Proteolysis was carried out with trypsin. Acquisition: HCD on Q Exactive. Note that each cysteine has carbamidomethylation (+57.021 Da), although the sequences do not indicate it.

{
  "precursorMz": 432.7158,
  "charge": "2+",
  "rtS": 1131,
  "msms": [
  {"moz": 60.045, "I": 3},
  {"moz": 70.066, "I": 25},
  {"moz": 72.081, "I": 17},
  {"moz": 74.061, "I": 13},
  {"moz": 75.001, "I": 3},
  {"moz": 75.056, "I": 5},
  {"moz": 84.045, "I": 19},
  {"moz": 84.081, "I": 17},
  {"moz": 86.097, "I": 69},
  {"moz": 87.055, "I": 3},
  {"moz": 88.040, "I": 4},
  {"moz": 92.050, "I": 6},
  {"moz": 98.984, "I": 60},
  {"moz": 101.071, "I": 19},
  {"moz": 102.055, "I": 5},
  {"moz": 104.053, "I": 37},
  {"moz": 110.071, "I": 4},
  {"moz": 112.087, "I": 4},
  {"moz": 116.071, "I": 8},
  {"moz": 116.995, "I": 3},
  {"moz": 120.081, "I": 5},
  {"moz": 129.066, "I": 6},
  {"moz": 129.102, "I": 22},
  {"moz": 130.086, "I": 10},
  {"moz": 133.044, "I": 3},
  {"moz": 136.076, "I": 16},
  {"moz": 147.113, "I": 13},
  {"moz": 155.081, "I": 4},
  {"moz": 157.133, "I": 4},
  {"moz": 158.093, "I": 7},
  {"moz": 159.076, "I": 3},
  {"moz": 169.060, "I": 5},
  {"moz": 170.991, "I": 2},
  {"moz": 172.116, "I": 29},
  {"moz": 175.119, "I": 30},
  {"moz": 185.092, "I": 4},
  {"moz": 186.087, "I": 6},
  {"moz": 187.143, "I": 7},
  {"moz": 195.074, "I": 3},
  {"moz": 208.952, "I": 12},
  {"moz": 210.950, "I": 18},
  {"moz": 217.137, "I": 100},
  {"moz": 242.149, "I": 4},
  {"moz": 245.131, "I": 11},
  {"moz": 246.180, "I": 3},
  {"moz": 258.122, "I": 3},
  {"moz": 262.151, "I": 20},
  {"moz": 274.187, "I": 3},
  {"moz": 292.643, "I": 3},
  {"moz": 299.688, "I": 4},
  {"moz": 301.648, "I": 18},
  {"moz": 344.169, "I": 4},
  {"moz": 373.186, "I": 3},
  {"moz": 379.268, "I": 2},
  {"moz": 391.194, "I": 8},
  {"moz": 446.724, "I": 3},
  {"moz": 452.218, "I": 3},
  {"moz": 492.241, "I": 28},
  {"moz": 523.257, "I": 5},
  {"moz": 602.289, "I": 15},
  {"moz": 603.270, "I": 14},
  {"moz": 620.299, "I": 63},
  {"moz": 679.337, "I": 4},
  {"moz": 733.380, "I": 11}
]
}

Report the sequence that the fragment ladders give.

The precursor at m/z 432.7158, charge 2+, has a neutral mass of 863.417 Da.

y series, C-terminal residue first, counted from water plus a proton (19.018):
y1 175.119: +156.101 = R
y2 262.151: +87.032 = S
y3 391.194: +129.043 = E
y4 492.241: +101.047 = T
y5 620.299: +128.058 = Q
y6 733.380: +113.081 = L/I
Mass difference, last y ion to MH+: 131.04 = M

From the N-terminus, the b series, with one proton (1.007) as its origin:
b2 245.131: +244.124 = possibly F + P, or L/I + M (order not shown)
b3 373.186: +128.055 = Q

The peptide comes out as MLQTESR, calculated mass 863.417 Da. Telling L from I takes more than these masses.

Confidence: 0.99
Annotation: 60.05 = immonium S, 74.06 = immonium T, 84.05 = immonium E-18, 86.10 = immonium L/I, 101.07 = immonium Q, 102.06 = immonium E, 104.05 = immonium M, 112.09 = immonium R-17, 158.09 = y1-17, 175.12 = y1, 217.14 = a2, 242.15 = internal-LQ, 245.13 = b2, 262.15 = y2, 301.65 = y5-18(2+), 373.19 = b3, 391.19 = y3, 492.24 = y4, 602.29 = y5-18, 620.30 = y5, 733.38 = y6